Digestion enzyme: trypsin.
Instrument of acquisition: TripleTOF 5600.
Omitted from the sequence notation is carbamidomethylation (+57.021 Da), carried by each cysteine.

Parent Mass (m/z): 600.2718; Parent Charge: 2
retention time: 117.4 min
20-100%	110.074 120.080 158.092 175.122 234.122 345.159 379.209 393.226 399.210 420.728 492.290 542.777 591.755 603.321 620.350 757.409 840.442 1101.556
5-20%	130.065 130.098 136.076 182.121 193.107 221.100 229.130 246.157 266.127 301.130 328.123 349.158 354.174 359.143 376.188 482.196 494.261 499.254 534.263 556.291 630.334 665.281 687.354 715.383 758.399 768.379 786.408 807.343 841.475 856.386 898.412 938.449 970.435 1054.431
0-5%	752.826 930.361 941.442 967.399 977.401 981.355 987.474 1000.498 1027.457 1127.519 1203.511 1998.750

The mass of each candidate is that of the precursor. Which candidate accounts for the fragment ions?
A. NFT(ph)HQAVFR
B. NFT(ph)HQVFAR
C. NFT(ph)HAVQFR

Which one? B, NFT(ph)HQVFAR. Counting the matched b and y ions gives 5 for A, 7 for B and 4 for C.

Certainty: 99%
Interpreted peaks:
mz,ion
110.074,imm. H
120.080,imm. F
158.092,y1-NH3
175.122,y1
229.130,y2-NH3
234.122,a2
246.157,y2
266.127,HQ internal
345.159,b3-H3PO4
379.209,y6++
393.226,y3
420.728,y7-H3PO4++
492.290,y4
494.261,y8-H3PO4++
591.755,parent-NH3++
603.321,y5-NH3
620.350,y5
757.409,y6
840.442,y7-H3PO4